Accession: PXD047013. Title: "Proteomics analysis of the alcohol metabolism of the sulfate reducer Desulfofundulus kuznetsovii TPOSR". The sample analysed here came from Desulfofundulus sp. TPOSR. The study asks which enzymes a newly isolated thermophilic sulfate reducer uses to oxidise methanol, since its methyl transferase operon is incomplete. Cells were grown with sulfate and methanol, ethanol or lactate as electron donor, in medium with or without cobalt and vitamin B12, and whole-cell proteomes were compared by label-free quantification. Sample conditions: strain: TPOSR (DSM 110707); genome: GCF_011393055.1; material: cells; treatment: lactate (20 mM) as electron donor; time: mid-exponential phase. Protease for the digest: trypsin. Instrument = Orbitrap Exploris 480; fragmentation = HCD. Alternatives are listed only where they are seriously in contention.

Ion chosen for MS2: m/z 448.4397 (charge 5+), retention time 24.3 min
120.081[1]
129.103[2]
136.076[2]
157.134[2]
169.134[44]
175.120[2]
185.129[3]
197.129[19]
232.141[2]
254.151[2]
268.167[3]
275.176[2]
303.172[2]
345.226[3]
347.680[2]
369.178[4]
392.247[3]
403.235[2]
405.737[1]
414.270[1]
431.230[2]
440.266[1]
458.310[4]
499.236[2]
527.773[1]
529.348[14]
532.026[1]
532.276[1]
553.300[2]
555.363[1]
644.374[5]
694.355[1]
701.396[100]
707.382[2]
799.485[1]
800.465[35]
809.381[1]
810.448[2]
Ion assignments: b2 185.129 | b3-H2O 254.151 | y5^2 347.680 | a2 157.134 | y8^2 499.236 | y1-H2O 129.103 | y5 694.355 | immonium F 120.081 | y6 809.381
Best match: IASIKKQIEETTSDFDREK, probability 60%; or another sequence or form, probability 40%